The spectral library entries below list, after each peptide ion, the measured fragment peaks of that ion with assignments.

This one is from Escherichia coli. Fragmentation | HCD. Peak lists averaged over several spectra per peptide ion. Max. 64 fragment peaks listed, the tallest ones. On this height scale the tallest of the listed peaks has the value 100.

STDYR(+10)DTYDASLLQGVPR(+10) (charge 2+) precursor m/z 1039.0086
    90.095 / 21.9
    91.054 / 14.9
    101.071 / 19.4 (imm. Q)
    110.071 / 36.1
    116.071 / 9.7
    120.081 / 32.6
    120.095 / 13.5
    122.097 / 9.6
    129.102 / 39.9
    136.075 / 100.0 (imm. Y)
    137.116 / 23.2
    141.102 / 9.0
    143.079 / 11.2
    143.118 / 10.5
    155.081 / 43.2
    158.092 / 9.3 (int QG-CO)
    159.091 / 14.1
    167.103 / 14.7
    169.097 / 11.2
    171.076 / 15.9 (b2-H2O)
    171.112 / 11.2
    175.118 / 28.9
    181.097 / 13.3
    185.127 / 42.6 (y1)
    186.087 / 11.2 (int QG)
    197.128 / 11.5 (int VP)
    199.107 / 21.2
    199.180 / 11.7
    201.123 / 10.0 (int SL)
    213.086 / 11.7
    226.118 / 9.0
    227.102 / 27.6
    240.134 / 8.9
    242.149 / 12.6 (int LQ)
    244.128 / 12.2
    251.102 / 14.5
    264.156 / 50.0
    267.117 / 9.6
    282.179 / 44.1 (y2)
    284.123 / 12.3
    286.103 / 14.1 (b3-H2O)
    304.113 / 13.8 (b3)
    312.155 / 9.2
    313.152 / 10.2
    314.133 / 13.8
    353.216 / 15.6
    355.197 / 9.4
    438.269 / 16.1 (y4)
    482.234 / 13.4
    566.327 / 9.0 (y5)
    567.241 / 10.2
    679.412 / 9.2 (y6)
    708.329 / 24.6
    748.310 / 10.5 (b6)
    879.527 / 10.0 (y8)
    887.453 / 90.1 (y15(2+))
    950.563 / 69.5 (y9)
    984.435 / 12.9
    1065.592 / 15.2 (y10)
    1127.448 / 27.3 (b9)
    1156.483 / 10.2
    1228.657 / 13.1 (y11)
    1329.700 / 14.0 (y12)
    1444.730 / 11.9 (y13)
P(correct): 99%

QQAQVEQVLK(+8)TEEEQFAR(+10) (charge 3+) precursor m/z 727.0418
    90.095 / 70.3
    101.071 / 53.0 (a1)
    102.055 / 21.8 (imm. E)
    110.071 / 49.1
    120.081 / 48.0 (imm. F)
    128.082 / 18.7
    129.066 / 56.9
    129.102 / 33.5
    136.075 / 32.8
    137.116 / 100.0
    141.102 / 20.1
    143.117 / 22.2
    146.092 / 15.6
    155.081 / 9.5
    169.097 / 21.8
    169.133 / 10.5
    171.112 / 16.0
    175.118 / 9.7
    183.076 / 9.5
    183.112 / 21.0
    183.149 / 8.6
    185.127 / 36.7 (y1)
    185.164 / 53.9
    187.071 / 12.4
    187.144 / 12.0
    195.076 / 10.1
    197.128 / 12.2
    200.139 / 16.2
    201.123 / 12.7
    211.118 / 10.5
    212.102 / 18.9
    213.159 / 22.6
    215.138 / 14.5
    227.102 / 8.9
    228.134 / 11.3
    229.118 / 15.4
    239.113 / 21.0 (b2-H2O)
    240.097 / 79.0 (b2-NH3)
    241.081 / 8.7
    250.200 / 10.9
    258.108 / 28.9
    258.144 / 17.0
    270.180 / 18.0
    286.139 / 33.3
    310.151 / 9.8 (b3-H2O)
    311.134 / 36.6 (b3-NH3)
    328.161 / 14.9 (b3)
    339.165 / 14.3
    385.207 / 11.6
    438.208 / 18.6 (b4-H2O)
    456.245 / 11.4 (int VEQV)
    501.372 / 9.1
    531.291 / 18.3 (y4)
    537.276 / 14.8 (b5-H2O)
    660.332 / 20.2 (y5)
    666.317 / 16.9 (b6-H2O)
    789.375 / 24.8 (y6)
    794.377 / 25.1 (b7-H2O)
    893.445 / 9.3 (b8-H2O)
    918.415 / 24.9 (y7)
    1019.464 / 72.5 (y8)
    1155.574 / 42.1 (y9)
    1268.657 / 29.2 (y10)
    1367.722 / 8.7 (y11)
P(correct): 99%

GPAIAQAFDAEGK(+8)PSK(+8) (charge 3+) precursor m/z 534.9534
    90.095 / 40.2
    101.071 / 19.4 (imm. Q)
    102.055 / 11.8 (imm. E)
    103.054 / 5.9
    110.071 / 20.8
    115.087 / 5.6
    120.081 / 100.0 (imm. F)
    127.087 / 64.8 (a2)
    129.102 / 25.5
    130.086 / 10.3
    136.076 / 12.2
    137.103 / 8.2
    137.116 / 74.9 (y1-H2O)
    141.102 / 9.3 (int PA-CO)
    143.118 / 10.4
    147.113 / 15.1
    155.081 / 88.5 (b2)
    155.127 / 14.0 (y1)
    157.097 / 6.4 (int PS-CO)
    157.133 / 21.1
    159.076 / 9.6
    166.050 / 9.3
    169.097 / 14.4 (int PA)
    171.113 / 5.6
    172.108 / 7.0
    175.119 / 5.7
    183.076 / 20.2 (int AE-H2O)
    185.092 / 7.2 (int PS)
    186.124 / 5.2
    191.118 / 14.8 (int AF-CO)
    194.138 / 32.6 (int GK(+8))
    197.128 / 6.7
    198.124 / 12.7 (a3)
    201.087 / 7.5 (int AE)
    215.139 / 8.5
    219.113 / 13.7 (int AF)
    226.118 / 60.5 (b3)
    242.159 / 16.5 (y2)
    243.133 / 5.2
    263.102 / 14.0 (int FD)
    271.140 / 14.0 (int AQA)
    276.134 / 22.8
    282.181 / 5.6 (int PAI)
    294.181 / 6.6
    297.155 / 11.9
    299.061 / 9.2
    305.169 / 6.4
    311.207 / 14.5
    313.186 / 7.7 (int IAQ)
    316.113 / 5.4 (int DAE)
    317.218 / 8.7
    321.201 / 8.7 (y3-H2O)
    339.212 / 57.7
    361.223 / 6.3
    410.239 / 6.1 (b5)
    426.269 / 6.2
    445.170 / 6.3
    532.342 / 18.1 (y5)
    641.360 / 6.4
    661.385 / 9.1 (y6)
    732.421 / 15.0 (y7)
    847.448 / 14.9 (y8)
    994.516 / 9.9 (y9)
    1065.554 / 10.4 (y10)
P(correct): 99%

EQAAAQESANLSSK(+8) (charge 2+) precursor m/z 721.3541
    90.095 / 42.2
    92.564 / 14.2
    101.071 / 16.2 (imm. Q)
    102.055 / 24.0 (a1)
    110.072 / 44.6
    115.087 / 6.4 (int AA-CO)
    129.066 / 59.0
    129.102 / 32.5
    137.103 / 14.1
    137.116 / 47.8 (y1-H2O)
    143.081 / 9.1 (int AA)
    147.076 / 18.0
    155.127 / 34.3 (y1)
    195.077 / 8.7
    212.103 / 18.5
    240.098 / 100.0 (b2-H2O)
    241.082 / 13.3 (b2-NH3)
    242.159 / 12.2 (y2)
    252.180 / 53.6
    258.108 / 36.0 (b2)
    283.140 / 11.2
    311.135 / 98.4 (b3-H2O)
    329.145 / 18.0 (b3)
    329.191 / 25.9 (y3)
    382.172 / 22.4 (b4-H2O)
    442.275 / 13.6 (y4)
    556.317 / 14.9 (y5)
    627.355 / 11.3 (y6)
    698.329 / 17.5
    714.388 / 19.8 (y7)
    843.429 / 16.8 (y8)
    954.461 / 11.9 (y9-NH3)
    1042.523 / 11.9 (y10)
P(correct): 99%

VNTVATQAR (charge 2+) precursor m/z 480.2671
    127.087 / 8.3
    128.107 / 34.8
    129.102 / 65.3
    129.113 / 5.8 (imm. R)
    130.087 / 35.1
    136.076 / 15.2
    138.092 / 8.4
    141.102 / 10.7
    147.113 / 43.5
    155.081 / 10.3
    155.118 / 10.7
    158.093 / 16.1 (y1-NH3)
    166.062 / 5.8
    169.097 / 14.4
    171.113 / 28.6
    173.128 / 63.9
    175.119 / 70.2 (y1)
    181.097 / 5.7
    183.113 / 12.0
    186.124 / 9.9 (a2)
    195.089 / 6.2
    197.092 / 10.3 (b2-NH3)
    199.108 / 16.9
    200.140 / 6.0
    201.124 / 32.8
    207.089 / 7.6
    208.072 / 6.6
    214.118 / 32.2 (b2)
    216.098 / 11.2
    218.149 / 24.2
    223.155 / 6.2
    225.099 / 22.3
    232.141 / 8.0
    235.120 / 17.4
    246.156 / 8.0 (y2)
    251.150 / 10.0
    269.161 / 7.5
    297.155 / 29.6 (b3-H2O)
    302.515 / 6.9
    315.167 / 14.6 (b3)
    317.219 / 7.9
    323.134 / 8.4
    327.168 / 9.8
    351.203 / 8.2
    372.188 / 6.9 (int ATQA)
    374.215 / 6.7 (y3)
    380.713 / 66.8
    399.217 / 7.0
    426.198 / 13.7
    428.217 / 7.9
    475.268 / 28.1 (y4)
    499.246 / 8.1
    525.265 / 12.8
    528.290 / 6.0 (y5-H2O)
    543.278 / 8.6
    546.300 / 100.0 (y5)
    562.319 / 50.9
    645.368 / 49.0 (y6)
    663.367 / 66.8
    673.353 / 10.3
    746.415 / 52.2 (y7)
    760.422 / 62.3
    843.436 / 7.6 (y8-NH3)
    860.458 / 15.7 (y8)
P(correct): 99%